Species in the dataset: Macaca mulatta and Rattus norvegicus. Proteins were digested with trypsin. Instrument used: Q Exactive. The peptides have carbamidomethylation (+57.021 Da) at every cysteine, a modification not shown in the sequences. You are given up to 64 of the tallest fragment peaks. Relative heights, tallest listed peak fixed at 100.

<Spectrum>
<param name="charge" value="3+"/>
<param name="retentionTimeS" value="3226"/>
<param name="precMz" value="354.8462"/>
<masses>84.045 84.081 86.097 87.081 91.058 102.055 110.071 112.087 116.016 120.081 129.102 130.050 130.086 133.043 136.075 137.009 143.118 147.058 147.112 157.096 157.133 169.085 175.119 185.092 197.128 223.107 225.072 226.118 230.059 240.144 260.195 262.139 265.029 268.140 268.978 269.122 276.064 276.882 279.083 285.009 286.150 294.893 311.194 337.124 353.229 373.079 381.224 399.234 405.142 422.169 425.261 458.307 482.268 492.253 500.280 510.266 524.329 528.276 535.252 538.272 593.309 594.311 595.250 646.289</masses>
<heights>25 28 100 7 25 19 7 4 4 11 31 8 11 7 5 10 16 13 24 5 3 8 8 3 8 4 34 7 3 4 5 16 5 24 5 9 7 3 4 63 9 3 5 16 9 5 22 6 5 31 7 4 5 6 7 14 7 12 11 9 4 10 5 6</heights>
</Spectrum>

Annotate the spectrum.
147.112 y1 +K, 262.139 y2 +D, 422.169 y3 +C, 535.252 y4 +L, 286.150 b2 +ER, 399.234 b3 +L, 528.276 b4 +E, 129.102 y1-H2O, 130.086 y1-NH3, 405.142 y3-NH3, 646.289 y5-H2O, 268.140 b2-H2O, 269.122 b2-NH3, 381.224 b3-H2O, 510.266 b4-H2O, 102.055 a1, 500.280 a4, 84.045 imm E-H2O, 84.081 imm K-NH3, 86.097 imm L/I, 112.087 imm R-NH3, 133.043 imm C(cam)

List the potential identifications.
ERLELCDK [99%]

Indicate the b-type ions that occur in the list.
b2, b3 and b4.

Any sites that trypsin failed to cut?
1 found, after R2.

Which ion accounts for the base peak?
Peak m/z 86.097 -> imm L/I: the immonium ion of leucine or isoleucine.

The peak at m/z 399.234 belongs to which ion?
At m/z 399.234 the ion is b3, which denotes the first 3 residues (ERL), charge 1+.